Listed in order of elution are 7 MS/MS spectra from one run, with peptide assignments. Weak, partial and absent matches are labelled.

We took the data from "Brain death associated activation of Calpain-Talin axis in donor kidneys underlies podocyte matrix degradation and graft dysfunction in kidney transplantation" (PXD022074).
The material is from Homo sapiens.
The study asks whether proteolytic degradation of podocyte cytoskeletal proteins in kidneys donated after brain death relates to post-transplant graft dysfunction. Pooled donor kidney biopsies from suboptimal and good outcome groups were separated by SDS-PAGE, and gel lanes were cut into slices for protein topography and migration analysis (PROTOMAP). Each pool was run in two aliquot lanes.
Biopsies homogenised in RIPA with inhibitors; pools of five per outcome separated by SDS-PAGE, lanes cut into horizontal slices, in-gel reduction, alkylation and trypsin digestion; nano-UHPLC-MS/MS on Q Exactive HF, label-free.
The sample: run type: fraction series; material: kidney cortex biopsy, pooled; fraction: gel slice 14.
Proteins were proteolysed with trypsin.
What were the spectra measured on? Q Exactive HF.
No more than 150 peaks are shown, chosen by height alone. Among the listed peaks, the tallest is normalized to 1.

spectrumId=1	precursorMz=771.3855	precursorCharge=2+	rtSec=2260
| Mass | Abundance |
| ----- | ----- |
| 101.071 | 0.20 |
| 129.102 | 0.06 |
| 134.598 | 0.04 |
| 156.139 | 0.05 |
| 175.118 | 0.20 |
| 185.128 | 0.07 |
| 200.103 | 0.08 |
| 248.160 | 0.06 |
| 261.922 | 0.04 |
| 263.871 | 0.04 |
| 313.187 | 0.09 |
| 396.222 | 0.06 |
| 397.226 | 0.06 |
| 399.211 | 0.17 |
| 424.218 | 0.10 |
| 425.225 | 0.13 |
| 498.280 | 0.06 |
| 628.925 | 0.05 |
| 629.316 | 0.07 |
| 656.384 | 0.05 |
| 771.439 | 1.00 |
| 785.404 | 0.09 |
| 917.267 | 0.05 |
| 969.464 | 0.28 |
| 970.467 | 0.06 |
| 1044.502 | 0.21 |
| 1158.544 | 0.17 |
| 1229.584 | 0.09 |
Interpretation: LAQANGW[Oxidation]GVMVSHR 0.75 or anything else 0.25
Measured neutral mass: 1540.756 Da
Assigned peaks: 969.464 is y8-H2O; 1044.502 is b10; 101.071 is Q immonium; 175.118 is y1; 1158.544 is y10; 399.211 is y3; 313.187 is b3; 1229.584 is y11; 785.404 is y7; 200.103 is internal AQ; 629.316 is y5; 185.128 is b2; 498.280 is y4; 970.467 is y8-H2O M+1

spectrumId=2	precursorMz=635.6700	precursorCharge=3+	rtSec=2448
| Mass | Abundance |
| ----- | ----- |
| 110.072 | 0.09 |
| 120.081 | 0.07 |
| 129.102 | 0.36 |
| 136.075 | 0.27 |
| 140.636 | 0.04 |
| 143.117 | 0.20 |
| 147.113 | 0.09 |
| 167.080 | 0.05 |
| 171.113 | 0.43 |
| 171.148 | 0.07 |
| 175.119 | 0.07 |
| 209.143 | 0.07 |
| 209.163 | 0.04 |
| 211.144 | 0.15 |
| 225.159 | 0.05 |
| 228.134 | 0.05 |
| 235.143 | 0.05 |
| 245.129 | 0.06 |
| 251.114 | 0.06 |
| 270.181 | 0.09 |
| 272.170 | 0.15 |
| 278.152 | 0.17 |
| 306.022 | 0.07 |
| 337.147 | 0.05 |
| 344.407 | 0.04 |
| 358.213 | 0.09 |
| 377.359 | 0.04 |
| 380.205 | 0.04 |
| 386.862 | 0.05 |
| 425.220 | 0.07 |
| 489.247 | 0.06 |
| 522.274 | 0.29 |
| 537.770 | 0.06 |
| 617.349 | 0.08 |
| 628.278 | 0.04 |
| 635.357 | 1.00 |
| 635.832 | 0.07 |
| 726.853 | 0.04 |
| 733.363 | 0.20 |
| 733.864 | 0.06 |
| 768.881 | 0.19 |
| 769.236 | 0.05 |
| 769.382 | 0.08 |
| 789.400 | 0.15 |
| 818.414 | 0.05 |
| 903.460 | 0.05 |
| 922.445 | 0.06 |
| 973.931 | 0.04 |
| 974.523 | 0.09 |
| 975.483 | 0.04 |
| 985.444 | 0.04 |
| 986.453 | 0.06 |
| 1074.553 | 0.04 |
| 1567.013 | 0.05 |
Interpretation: VAVVAGYGDVGKGC[Propionamide]AQALR 0.35 or anything else 0.65
Measured neutral mass: 1903.988 Da
Assigned peaks: 171.113 is b2; 136.075 is Y immonium; 143.117 is a2; 733.363 is y14 2+; 768.881 is y15 2+; 789.400 is y7; 974.523 is y9; 270.181 is b3; 769.382 is y15 2+ M+1; 175.119 is y1; 733.864 is y14 2+ M+1; 228.134 is internal VAG; 818.414 is y16 2+; 903.460 is y18 2+

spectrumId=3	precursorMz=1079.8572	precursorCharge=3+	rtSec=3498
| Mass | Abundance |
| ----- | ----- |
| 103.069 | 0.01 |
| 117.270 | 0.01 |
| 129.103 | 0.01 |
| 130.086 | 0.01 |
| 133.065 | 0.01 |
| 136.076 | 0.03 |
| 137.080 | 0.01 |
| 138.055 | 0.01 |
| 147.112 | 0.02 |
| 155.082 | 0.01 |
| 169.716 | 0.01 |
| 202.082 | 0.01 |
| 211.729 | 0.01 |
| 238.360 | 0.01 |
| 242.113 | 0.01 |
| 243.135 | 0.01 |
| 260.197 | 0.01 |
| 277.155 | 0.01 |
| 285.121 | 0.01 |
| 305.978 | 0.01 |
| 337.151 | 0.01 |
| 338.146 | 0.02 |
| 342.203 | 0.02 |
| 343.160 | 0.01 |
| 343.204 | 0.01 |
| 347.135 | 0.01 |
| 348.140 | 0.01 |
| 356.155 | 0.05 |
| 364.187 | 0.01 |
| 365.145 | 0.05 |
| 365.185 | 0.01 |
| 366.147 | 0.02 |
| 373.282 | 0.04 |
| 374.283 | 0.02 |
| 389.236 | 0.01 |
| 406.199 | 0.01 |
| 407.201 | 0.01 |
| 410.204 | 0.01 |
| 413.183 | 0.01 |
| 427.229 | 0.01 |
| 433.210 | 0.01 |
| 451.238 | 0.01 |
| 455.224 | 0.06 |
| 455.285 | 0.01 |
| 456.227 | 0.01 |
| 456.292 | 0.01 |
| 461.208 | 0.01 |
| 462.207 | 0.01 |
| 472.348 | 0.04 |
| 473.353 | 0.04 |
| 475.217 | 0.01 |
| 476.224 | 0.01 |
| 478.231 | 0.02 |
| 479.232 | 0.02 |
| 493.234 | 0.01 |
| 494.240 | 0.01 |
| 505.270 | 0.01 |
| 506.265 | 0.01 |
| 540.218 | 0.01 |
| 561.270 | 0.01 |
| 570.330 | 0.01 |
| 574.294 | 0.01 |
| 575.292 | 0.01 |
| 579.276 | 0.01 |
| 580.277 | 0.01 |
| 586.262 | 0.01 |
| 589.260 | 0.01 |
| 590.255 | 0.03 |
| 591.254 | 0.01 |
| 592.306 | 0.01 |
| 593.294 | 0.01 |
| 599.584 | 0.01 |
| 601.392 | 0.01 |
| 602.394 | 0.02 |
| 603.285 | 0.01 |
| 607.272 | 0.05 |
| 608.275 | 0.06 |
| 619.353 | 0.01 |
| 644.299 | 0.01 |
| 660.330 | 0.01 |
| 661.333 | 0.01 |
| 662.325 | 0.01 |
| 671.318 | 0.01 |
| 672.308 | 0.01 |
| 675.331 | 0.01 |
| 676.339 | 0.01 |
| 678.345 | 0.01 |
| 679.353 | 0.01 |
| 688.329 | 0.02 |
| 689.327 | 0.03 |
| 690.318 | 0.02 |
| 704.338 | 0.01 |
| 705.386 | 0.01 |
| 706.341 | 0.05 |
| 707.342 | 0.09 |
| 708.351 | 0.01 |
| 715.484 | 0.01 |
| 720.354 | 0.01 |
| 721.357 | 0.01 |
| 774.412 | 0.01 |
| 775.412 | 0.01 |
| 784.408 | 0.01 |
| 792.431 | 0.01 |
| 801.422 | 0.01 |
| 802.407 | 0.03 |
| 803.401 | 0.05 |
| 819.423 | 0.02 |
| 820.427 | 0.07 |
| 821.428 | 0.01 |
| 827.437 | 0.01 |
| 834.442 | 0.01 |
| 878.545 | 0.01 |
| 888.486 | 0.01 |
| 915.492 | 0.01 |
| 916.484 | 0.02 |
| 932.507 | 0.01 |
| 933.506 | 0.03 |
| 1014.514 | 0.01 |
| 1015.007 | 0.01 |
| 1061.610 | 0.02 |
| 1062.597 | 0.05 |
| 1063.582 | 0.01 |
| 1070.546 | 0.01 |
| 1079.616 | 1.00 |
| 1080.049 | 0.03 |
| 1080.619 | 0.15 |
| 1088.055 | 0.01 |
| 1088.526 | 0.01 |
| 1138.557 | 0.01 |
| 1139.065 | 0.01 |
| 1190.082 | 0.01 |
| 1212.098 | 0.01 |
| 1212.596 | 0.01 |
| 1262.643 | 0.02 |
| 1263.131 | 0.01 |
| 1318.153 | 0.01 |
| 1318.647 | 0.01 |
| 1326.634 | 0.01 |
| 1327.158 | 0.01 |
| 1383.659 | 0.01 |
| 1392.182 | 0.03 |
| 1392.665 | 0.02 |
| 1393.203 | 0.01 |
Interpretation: [Delta:H(2)C(2)]-AGSNVMQTFTFYASEDKLENRGNYVLEK 0.40 or anything else 0.60
Measured neutral mass: 3236.550 Da
Assigned peaks: 455.224 is b5; 356.155 is b4; 136.076 is Y immonium; 1392.182 is y23 2+; 147.112 is y1; 1262.643 is y21 2+; 338.146 is b4-H2O; 427.229 is a5; 129.103 is y1-H2O; 1138.557 is y19 2+; 1212.596 is y20 2+ M+1; 1139.065 is y19 2+ M+1; 456.227 is b5 M+1; 1326.634 is y22 2+; 1318.153 is y22-NH3 2+; 155.082 is b2; 1212.098 is y20 2+; 1088.055 is y18 2+; 1014.514 is y17 2+; 242.113 is b3; 1383.659 is y23-NH3 2+; 586.262 is b6; 1318.647 is y22-NH3 2+ M+1; 130.086 is y1-NH3; 389.236 is y3; 137.080 is Y immonium M+1

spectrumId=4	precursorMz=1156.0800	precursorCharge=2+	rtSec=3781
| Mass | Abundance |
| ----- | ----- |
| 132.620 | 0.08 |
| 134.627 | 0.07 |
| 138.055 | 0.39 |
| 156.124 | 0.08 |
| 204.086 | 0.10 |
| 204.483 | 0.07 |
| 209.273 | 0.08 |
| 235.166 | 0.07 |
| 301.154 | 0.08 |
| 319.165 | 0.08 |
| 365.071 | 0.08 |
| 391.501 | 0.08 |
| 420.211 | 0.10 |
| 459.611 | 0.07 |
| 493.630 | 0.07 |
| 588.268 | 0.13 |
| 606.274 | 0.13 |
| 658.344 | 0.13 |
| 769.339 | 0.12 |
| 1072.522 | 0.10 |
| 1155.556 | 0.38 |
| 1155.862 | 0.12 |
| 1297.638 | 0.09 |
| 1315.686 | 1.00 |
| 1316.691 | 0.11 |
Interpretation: [Acetyl]-LYTEGYQVPPGATYTAIEAPK 0.40 or anything else 0.60
Measured neutral mass: 2310.145 Da
Assigned peaks: 1315.686 is y13; 588.268 is b5-H2O; 606.274 is b5; 658.344 is y13 2+; 769.339 is b6; 1316.691 is y13 M+1; 420.211 is b3; 319.165 is b2; 301.154 is b2-H2O

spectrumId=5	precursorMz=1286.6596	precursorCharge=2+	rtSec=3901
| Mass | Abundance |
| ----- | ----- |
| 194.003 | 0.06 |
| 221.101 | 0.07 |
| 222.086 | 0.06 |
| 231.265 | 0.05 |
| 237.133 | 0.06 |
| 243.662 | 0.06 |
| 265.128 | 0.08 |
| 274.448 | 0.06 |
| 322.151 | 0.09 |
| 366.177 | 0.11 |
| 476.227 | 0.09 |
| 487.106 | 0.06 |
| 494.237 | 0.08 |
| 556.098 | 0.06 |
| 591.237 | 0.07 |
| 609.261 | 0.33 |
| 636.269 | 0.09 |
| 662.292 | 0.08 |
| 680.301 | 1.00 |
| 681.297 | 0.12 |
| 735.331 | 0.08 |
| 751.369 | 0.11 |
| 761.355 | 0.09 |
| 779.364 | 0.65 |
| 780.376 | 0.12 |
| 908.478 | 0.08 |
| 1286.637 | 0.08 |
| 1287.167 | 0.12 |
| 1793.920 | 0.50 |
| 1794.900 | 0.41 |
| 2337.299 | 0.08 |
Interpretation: [Delta:H(2)C(2)]-THTQDAVPLTLGQEFSGYVQQVK 0.40 or anything else 0.60
Measured neutral mass: 2571.305 Da
Assigned peaks: 680.301 is b6; 779.364 is b7; 1793.920 is y16; 609.261 is b5; 751.369 is a7; 366.177 is b3; 761.355 is b7-H2O; 476.227 is b4-H2O; 494.237 is b4; 662.292 is b6-H2O; 265.128 is b2; 908.478 is y8; 237.133 is a2

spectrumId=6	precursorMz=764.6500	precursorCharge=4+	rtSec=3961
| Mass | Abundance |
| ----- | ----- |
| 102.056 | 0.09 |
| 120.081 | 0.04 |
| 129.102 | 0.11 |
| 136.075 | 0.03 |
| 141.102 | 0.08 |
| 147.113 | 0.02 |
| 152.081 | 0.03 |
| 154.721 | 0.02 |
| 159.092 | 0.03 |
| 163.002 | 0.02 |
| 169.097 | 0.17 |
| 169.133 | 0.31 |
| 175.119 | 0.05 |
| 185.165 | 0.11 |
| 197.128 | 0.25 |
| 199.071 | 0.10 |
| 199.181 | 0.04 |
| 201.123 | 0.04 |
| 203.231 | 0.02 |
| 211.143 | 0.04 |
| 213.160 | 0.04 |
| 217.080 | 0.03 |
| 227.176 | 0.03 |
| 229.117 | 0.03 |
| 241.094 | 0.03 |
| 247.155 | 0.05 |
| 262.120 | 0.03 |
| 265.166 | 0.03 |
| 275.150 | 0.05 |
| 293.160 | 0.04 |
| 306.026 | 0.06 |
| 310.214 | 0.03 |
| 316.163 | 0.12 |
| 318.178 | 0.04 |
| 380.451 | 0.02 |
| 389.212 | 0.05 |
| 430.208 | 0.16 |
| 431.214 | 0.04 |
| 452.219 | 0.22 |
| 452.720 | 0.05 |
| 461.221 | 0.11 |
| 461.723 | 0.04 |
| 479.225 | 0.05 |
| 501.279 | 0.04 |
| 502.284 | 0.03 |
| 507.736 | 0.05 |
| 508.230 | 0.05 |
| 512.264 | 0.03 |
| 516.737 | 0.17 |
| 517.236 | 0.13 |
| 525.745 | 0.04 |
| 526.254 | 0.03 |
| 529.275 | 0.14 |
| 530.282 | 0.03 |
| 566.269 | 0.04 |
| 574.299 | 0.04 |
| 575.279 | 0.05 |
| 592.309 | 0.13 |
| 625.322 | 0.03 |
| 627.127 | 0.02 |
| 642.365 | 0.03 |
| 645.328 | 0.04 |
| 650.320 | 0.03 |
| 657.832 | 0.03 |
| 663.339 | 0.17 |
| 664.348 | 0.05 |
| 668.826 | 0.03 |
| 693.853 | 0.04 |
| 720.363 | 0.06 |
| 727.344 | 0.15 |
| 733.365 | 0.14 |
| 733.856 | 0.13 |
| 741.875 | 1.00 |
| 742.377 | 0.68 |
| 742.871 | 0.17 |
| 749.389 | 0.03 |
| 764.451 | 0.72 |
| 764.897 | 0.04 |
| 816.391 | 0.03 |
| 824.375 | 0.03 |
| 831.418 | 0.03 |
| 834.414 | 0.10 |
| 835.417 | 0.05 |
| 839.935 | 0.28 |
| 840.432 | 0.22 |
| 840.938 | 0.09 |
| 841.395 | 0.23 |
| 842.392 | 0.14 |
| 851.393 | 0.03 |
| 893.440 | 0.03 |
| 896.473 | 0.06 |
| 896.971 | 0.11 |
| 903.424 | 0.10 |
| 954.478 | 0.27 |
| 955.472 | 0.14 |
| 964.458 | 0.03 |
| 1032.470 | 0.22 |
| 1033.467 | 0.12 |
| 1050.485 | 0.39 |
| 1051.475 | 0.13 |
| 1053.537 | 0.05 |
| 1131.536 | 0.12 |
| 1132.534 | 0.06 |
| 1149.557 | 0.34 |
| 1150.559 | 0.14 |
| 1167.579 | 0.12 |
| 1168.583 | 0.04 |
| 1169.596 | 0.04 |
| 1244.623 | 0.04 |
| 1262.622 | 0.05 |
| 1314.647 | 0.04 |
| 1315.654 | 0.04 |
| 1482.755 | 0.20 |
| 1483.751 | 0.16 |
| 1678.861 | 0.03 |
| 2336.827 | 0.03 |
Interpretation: no confident match
Measured neutral mass: 3054.571 Da

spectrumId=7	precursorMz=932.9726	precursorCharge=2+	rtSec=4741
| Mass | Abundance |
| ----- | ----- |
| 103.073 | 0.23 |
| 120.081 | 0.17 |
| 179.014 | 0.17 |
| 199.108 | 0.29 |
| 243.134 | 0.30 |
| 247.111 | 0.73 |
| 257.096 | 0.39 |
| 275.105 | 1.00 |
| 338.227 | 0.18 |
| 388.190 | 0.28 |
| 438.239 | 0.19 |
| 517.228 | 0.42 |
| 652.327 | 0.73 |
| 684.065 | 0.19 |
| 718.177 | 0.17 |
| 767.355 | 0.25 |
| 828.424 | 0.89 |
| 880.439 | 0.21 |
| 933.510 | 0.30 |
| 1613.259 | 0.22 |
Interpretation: [Delta:H(2)C(2)]-TM[Oxidation]LELLNQLDGFEATK 0.40 or anything else 0.60
Measured neutral mass: 1863.931 Da
Assigned peaks: 275.105 is b2; 247.111 is a2; 652.327 is y6; 517.228 is b4; 257.096 is b2-H2O; 243.134 is internal LE; 388.190 is b3; 767.355 is y7; 880.439 is y8; 120.081 is F immonium